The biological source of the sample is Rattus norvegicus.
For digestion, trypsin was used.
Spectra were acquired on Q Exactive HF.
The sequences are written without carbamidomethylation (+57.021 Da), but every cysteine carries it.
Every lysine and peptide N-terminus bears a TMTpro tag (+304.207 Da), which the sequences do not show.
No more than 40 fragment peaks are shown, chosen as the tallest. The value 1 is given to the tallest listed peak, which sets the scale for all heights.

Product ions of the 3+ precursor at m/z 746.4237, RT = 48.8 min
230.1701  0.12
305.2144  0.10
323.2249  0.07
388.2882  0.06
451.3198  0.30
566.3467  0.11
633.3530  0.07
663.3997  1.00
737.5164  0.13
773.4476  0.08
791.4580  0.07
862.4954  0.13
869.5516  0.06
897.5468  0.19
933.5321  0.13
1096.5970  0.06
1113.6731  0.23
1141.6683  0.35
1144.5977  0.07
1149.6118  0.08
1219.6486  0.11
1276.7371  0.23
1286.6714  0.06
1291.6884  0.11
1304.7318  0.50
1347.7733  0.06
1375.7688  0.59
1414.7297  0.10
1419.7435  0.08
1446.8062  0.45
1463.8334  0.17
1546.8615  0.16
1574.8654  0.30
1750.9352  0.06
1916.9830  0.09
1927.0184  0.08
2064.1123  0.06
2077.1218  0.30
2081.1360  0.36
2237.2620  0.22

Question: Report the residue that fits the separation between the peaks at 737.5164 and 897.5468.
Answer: Spacing 160.0304 -> cysteine (C) with carbamidomethylation, residue mass 160.0306.

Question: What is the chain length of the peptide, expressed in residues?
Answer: 11 residues.

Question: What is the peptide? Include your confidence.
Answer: KCPFYAAQPDK 99%

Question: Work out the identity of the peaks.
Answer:
- y3, 663.3997
- b6, 1375.7688
- b5, 1304.7318
- b7, 1446.8062
- b4, 1141.6683
- b8, 1574.8654
- y1, 451.3198
- a5, 1276.7371
- a4, 1113.6731
- precursor, 2237.2620
- b2, 897.5468
- a8, 1546.8615
- y5, 862.4954
- b1, 737.5164
- y6, 933.5321
- y2, 566.3467
- intact tag, 305.2144
- y4-H2O, 773.4476
- y4, 791.4580
- y7, 1096.5970
- a2, 869.5516
- a6, 1347.7733